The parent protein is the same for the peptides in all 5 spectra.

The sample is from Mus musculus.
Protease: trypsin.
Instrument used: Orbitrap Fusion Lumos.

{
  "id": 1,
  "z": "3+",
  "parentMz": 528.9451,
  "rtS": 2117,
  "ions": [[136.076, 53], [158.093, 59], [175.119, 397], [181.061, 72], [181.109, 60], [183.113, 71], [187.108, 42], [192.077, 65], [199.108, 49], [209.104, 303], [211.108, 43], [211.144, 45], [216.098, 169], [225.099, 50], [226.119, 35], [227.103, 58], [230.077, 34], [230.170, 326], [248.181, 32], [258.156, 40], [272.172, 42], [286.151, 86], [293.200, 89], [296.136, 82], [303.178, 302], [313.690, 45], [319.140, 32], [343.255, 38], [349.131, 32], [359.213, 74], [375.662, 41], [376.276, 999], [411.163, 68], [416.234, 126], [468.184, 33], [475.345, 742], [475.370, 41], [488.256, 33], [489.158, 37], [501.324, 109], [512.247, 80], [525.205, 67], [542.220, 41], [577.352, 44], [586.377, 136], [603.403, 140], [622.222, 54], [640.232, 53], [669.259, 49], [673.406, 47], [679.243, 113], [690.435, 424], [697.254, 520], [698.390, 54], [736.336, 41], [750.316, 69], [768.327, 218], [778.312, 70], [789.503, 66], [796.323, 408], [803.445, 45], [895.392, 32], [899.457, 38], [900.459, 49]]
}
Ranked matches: {"AHSDGGDGVVSQVK(tmt)": 0.99}
Peaks accounted for:
| m/z | ion |
|---|---|
| 376.276 | y1+ |
| 475.345 | y2+ |
| 697.254 | b8+ |
| 690.435 | y4+ |
| 796.323 | b9+ |
| 230.170 | tag ion |
| 209.104 | b2+ |
| 768.327 | a9+ |
| 216.098 | int. SQ |
| 603.403 | y3+ |
| 586.377 | y3-NH3+ |
| 679.243 | b8-H2O+ |
| 296.136 | b3+ |
| 778.312 | b9-H2O+ |
| 411.163 | b4+ |
| 525.205 | b6+ |
| 789.503 | y5+ |
| 181.109 | a2+ |
| 622.222 | b7-H2O+ |
| 640.232 | b7+ |
| 225.099 | int. HS |
| 669.259 | a8+ |
| 673.406 | y4-NH3+ |
| 187.108 | int. VS |
| 230.077 | int. DGG |
| 468.184 | b5+ |
| 349.131 | b8++ |
| 895.392 | b10+ |

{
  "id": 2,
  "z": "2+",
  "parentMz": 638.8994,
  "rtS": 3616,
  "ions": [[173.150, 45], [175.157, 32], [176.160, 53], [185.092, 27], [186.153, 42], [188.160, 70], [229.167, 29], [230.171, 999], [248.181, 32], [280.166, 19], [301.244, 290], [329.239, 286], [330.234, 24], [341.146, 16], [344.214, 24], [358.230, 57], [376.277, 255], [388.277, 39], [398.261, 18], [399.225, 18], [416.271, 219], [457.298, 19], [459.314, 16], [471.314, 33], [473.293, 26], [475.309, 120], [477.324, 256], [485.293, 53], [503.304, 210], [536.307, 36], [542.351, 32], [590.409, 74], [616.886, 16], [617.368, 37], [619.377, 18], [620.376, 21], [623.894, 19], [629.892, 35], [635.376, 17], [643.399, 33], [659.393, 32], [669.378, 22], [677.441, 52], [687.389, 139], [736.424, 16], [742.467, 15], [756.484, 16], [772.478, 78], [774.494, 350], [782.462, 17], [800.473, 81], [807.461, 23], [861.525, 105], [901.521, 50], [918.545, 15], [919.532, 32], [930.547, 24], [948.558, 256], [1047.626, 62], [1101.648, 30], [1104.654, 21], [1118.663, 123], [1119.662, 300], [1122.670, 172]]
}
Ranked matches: {"(tmt)-VSSPSITK(tmt)": 0.99}
Peaks accounted for:
| m/z | ion |
|---|---|
| 230.171 | tag ion |
| 774.494 | y5+ |
| 301.244 | a1+ |
| 329.239 | b1+ |
| 477.324 | y2+ |
| 948.558 | y7+ |
| 376.277 | y1+ |
| 416.271 | b2+ |
| 503.304 | b3+ |
| 687.389 | b5+ |
| 475.309 | a3+ |
| 861.525 | y6+ |
| 800.473 | b6+ |
| 772.478 | a6+ |
| 590.409 | y3+ |
| 485.293 | b3-H2O+ |
| 677.441 | y4+ |
| 901.521 | b7+ |
| 388.277 | a2+ |
| 629.892 | parent-H2O++ |
| 659.393 | a5+ |
| 185.092 | int. SP |
| 930.547 | y7-H2O+ |
| 669.378 | b5-H2O+ |
| 398.261 | b2-H2O+ |
| 399.225 | int. PSIT |
| 782.462 | b6-H2O+ |
| 459.314 | y2-H2O+ |
| 756.484 | y5-H2O+ |

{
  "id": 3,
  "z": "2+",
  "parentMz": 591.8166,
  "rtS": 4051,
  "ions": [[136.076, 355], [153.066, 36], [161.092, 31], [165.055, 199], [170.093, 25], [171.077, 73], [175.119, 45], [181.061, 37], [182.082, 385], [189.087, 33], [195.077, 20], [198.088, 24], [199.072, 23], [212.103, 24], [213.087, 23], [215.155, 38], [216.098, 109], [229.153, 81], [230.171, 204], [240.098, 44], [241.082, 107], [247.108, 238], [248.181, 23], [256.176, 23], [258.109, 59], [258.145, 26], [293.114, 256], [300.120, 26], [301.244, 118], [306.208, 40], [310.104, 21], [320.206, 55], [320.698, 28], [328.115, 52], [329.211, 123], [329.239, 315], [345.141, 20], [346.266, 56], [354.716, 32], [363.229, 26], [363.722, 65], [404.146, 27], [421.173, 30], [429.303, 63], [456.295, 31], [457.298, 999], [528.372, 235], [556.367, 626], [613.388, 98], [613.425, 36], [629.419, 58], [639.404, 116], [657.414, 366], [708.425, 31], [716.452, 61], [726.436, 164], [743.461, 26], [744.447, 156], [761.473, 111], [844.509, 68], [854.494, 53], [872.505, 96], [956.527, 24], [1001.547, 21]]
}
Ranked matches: {"(tmt)-VQVTSQEY": 0.99}
Peaks accounted for:
| m/z | ion |
|---|---|
| 457.298 | b2+ |
| 556.367 | b3+ |
| 182.082 | y1+ |
| 657.414 | b4+ |
| 136.076 | Y immonium |
| 329.239 | b1+ |
| 293.114 | y2-H2O+ |
| 528.372 | a3+ |
| 230.171 | tag ion |
| 726.436 | b5-H2O+ |
| 744.447 | b5+ |
| 301.244 | a1+ |
| 639.404 | b4-H2O+ |
| 216.098 | int. SQ |
| 872.505 | b6+ |
| 171.077 | int. TS-H2O |
| 844.509 | a6+ |
| 429.303 | a2+ |
| 716.452 | a5+ |
| 258.109 | int. QE |
| 629.419 | a4+ |
| 854.494 | b6-H2O+ |
| 240.098 | int. QE-H2O |
| 189.087 | int. TS |
| 161.092 | int. TS-CO |
| 421.173 | y3-H2O+ |
| 198.088 | int. SQ-H2O |
| 1001.547 | b7+ |
| 345.141 | int. SQE |

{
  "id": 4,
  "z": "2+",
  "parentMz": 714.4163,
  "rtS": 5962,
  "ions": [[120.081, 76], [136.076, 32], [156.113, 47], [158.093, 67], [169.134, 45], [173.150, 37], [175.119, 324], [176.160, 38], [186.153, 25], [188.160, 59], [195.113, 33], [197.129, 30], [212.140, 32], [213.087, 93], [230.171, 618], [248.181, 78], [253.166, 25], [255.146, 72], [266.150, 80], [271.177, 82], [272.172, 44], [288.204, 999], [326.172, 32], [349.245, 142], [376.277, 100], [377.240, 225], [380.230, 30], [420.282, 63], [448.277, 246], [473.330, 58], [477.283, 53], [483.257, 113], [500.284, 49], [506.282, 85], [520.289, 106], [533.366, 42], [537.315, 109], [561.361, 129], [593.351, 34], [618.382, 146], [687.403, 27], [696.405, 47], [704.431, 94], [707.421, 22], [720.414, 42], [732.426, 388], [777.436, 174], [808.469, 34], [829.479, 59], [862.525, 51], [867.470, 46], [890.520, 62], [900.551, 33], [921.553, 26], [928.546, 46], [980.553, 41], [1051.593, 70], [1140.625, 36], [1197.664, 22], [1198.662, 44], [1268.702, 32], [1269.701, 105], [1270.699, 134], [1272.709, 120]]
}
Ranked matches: {"(tmt)-FALGNPVPDIR": 0.99}
Peaks accounted for:
| m/z | ion |
|---|---|
| 288.204 | y2+ |
| 230.171 | tag ion |
| 732.426 | b5+ |
| 175.119 | y1+ |
| 448.277 | b2+ |
| 377.240 | b1+ |
| 618.382 | b4+ |
| 349.245 | a1+ |
| 561.361 | b3+ |
| 483.257 | y4-NH3+ |
| 704.431 | a5+ |
| 213.087 | int. PD |
| 271.177 | y2-NH3+ |
| 120.081 | F immonium |
| 1051.593 | y10+ |
| 158.093 | y1-NH3+ |
| 420.282 | a2+ |
| 829.479 | b6+ |
| 500.284 | y4+ |
| 696.405 | y6+ |
| 867.470 | y8+ |
| 928.546 | b7+ |
| 169.134 | int. PV-CO |
| 533.366 | a3+ |
| 980.553 | y9+ |
| 1140.625 | b9+ |
| 900.551 | a7+ |
| 326.172 | int. PDI |
| 197.129 | int. PV |

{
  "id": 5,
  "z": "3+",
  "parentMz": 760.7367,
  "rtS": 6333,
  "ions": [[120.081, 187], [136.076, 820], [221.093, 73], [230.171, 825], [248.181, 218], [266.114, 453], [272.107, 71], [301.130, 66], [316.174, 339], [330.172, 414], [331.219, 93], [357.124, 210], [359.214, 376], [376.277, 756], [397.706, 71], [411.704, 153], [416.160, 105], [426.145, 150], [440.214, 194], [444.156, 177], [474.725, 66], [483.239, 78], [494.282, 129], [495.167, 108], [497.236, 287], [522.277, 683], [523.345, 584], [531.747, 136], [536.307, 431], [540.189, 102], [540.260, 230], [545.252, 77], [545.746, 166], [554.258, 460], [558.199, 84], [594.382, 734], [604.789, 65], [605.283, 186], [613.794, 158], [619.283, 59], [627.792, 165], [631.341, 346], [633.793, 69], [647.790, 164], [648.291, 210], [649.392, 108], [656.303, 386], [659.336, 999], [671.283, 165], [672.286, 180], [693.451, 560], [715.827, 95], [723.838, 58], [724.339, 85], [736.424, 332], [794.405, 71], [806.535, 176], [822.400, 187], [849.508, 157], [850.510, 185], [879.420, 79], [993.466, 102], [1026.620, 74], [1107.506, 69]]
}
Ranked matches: {"(tmt)-EYHYGNNFGYIVAFK(tmt)": 0.99}
Peaks accounted for:
| m/z | ion |
|---|---|
| 659.336 | b3+ |
| 230.171 | tag ion |
| 136.076 | Y immonium |
| 376.277 | y1+ |
| 594.382 | y3+ |
| 522.277 | b2+ |
| 523.345 | y2+ |
| 693.451 | y4+ |
| 554.258 | b7++ |
| 330.172 | b3++ |
| 656.303 | b9++ |
| 359.214 | b1+ |
| 631.341 | a3+ |
| 497.236 | b6++ |
| 648.291 | b9-NH3++ isotope |
| 440.214 | b5++ |
| 120.081 | F immonium |
| 822.400 | b4+ |
| 806.535 | y5+ |
| 545.746 | b7-NH3++ |
| 627.792 | b8++ |
| 647.790 | b9-NH3++ |
| 411.704 | b4++ |
| 494.282 | a2+ |
| 993.466 | b6+ |
| 331.219 | a1+ |
| 879.420 | b5+ |
| 545.252 | b7-H2O++ |
| 1026.620 | y7+ |
| 221.093 | int. YG |
| 794.405 | a4+ |
| 1107.506 | b7+ |
| 301.130 | int. YH |
| 619.283 | b8-NH3++ |

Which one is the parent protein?
Contactin-1 (Cntn1, P12960).

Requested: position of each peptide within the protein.
VSSPSITK (213-220), FALGNPVPDIR (264-274), EYHYGNNFGYIVAFK (735-749), VQVTSQEY (859-866), AHSDGGDGVVSQVK (980-993).

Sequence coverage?
Covered residues: 56/1020 (5%).